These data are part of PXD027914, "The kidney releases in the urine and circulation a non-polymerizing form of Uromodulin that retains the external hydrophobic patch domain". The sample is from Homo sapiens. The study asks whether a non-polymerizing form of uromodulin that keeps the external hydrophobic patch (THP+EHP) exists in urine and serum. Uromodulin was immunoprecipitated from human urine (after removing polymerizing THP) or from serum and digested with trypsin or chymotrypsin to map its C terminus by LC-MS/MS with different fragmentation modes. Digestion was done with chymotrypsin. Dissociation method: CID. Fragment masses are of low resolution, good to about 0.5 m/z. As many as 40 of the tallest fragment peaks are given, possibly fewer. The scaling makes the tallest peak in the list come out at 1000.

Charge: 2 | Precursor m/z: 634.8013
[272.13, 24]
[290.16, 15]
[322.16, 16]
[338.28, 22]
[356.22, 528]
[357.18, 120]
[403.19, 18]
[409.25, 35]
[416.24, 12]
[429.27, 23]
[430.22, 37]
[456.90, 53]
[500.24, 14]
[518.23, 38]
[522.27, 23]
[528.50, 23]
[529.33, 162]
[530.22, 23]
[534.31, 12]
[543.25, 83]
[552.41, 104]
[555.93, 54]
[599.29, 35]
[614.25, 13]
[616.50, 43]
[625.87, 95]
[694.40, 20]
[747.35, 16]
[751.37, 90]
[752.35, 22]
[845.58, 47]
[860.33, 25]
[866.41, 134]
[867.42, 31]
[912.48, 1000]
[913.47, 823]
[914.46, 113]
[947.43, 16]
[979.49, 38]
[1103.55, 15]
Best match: GTMLDGGDLSRF
Match confidence: 0.99
Alternative assignments: none
Modifications: none | Theoretical neutral mass: 1267.5867 Da | Precursor mass error: +1.1 ppm | Share of listed intensity explained: 23% | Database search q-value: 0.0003 | Protein's organism: Homo sapiens | Measured neutral mass: 1267.588 Da | Termini: one end was not made by the enzyme | Order taken from the database: G1-T2, G6-D8
Identified fragments: 866.41 y8+; 552.41 b11++; 625.87 prec-H2O++; 751.37 y7+; 543.25 b11-H2O++; 555.93 y10++; 979.49 y9+; 518.23 b5+; 409.25 y3+; 867.42 y8+ 13C; 860.33 b9+; 272.13 b3-H2O+; 522.27 y4+; 752.35 y7+ 13C; 403.19 b4+; 747.35 b8+; 322.16 y2+; 947.43 b10+; 290.16 b3+; 1103.55 b11+; 500.24 b5-H2O+; 614.25 b7-H2O+